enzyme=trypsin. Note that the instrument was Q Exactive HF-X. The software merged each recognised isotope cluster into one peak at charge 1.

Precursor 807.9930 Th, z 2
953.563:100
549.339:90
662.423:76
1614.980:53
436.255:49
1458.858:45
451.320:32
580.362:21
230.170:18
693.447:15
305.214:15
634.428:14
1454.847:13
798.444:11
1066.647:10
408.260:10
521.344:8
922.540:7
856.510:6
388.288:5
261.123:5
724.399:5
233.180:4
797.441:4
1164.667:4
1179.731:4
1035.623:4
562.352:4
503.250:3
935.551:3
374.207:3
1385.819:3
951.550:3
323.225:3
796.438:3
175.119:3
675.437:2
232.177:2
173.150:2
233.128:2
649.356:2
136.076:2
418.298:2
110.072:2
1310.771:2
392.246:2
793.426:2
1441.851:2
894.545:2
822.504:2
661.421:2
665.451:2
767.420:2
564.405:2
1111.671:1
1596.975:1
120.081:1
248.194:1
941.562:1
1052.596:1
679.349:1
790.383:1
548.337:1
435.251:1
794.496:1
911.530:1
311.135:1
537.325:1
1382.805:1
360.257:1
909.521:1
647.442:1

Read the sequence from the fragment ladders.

The precursor has m/z 807.9930 and charge 2+, which gives a neutral mass of 1613.971 Da.

y series, C-terminal end first, starting from the mass of water plus a proton (19.018):
y1 451.320: +432.302 = K(+304.21)
y2 580.362: +129.042 = E
y3 693.447: +113.085 = L/I
y4 856.510: +163.063 = Y
y5 953.563: +97.053 = P
y6 1066.647: +113.084 = L/I
y7 1179.731: +113.084 = L/I
What is left from the last y ion to MH+: 435.25 = M with the terminal +304.21

b ions, from the N-terminus, starting at a proton (1.007):
b1 436.255: +435.248 = M with the terminal +304.21
b2 549.339: +113.084 = L/I
b3 662.423: +113.084 = L/I
b5 922.540: +260.117 = a gap consistent with L/I + M(+15.99), or P + Y
b6 1035.623: +113.083 = L/I
b7 1164.667: +129.044 = E
Subtract the last b ion from the whole peptide (MH+, less water): 432.30 = K(+304.21)

The matched peptide is [TMTpro]-MLIPYIEK[TMTpro], calculated mass 1613.971 Da. Note that the steps do not separate L from I.

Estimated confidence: 99%
Fragment ions: 136.08: Y immonium, 233.13: internal-PY-CO, 261.12: internal-PY, 305.21: cleaved tag, 374.21: internal-IPY, 408.26: a1+, 436.26: b1+, 451.32: y1+, 503.25: internal-PYIE, 521.34: a2+, 549.34: b2+, 562.35: y2-H2O+, 580.36: y2+, 634.43: a3+, 662.42: b3+, 675.44: y3-H2O+, 693.45: y3+, 856.51: y4+, 894.55: a5+, 922.54: b5+, 935.55: y5-H2O+, 953.56: y5+, 1035.62: b6+, 1066.65: y6+, 1164.67: b7+, 1179.73: y7+, 1614.98: parent+